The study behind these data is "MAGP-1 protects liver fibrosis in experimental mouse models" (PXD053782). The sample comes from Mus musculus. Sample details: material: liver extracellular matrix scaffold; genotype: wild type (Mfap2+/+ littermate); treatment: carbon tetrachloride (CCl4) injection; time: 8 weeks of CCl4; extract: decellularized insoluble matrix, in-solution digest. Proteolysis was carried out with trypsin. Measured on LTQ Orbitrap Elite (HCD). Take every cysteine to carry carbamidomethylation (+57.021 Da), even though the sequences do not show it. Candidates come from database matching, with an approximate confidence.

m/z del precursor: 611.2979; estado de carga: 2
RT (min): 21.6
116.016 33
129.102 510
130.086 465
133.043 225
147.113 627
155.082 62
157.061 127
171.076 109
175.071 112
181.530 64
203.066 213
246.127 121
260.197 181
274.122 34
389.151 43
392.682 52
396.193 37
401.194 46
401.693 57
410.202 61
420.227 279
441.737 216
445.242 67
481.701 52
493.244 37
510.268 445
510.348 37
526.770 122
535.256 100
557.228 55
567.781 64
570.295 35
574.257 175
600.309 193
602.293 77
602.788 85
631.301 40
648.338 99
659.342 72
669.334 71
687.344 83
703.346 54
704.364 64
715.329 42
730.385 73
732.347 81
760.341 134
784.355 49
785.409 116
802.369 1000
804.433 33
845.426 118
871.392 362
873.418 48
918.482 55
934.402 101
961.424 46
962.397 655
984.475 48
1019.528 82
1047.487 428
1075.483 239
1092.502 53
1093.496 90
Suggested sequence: SDTNRLDCLK
Confidence: 0.99
Could also be: none in contention
Modifications: only the fixed ones
Elemental formula: C48H84N16O19S
Calculated monoisotopic mass: 1220.5819 Da
Bond coverage: 9 of 9
Observed mass: 1220.581 Da
Order not fixed by the main ion series: none
Labelled peaks:
129.102 → y1-18
130.086 → y1-17
133.043 → immonium C(cam)
147.113 → y1
175.071 → a2
203.066 → b2
246.127 → internal CL-28
260.197 → y2
274.122 → internal CL
389.151 → internal LDC
392.682 → b7-18^2
420.227 → y3
481.701 → b8^2
510.268 → y8^2
535.256 → y4
557.228 → b5-17
567.781 → y9^2
574.257 → b5
602.293 → prec-18^2
602.788 → prec-17^2
648.338 → y5
659.342 → a6
669.334 → b6-18
687.344 → b6
784.355 → b7-18
802.369 → b7
804.433 → y6
918.482 → y7
934.402 → a8
962.397 → b8
1019.528 → y8
1047.487 → a9
1075.483 → b9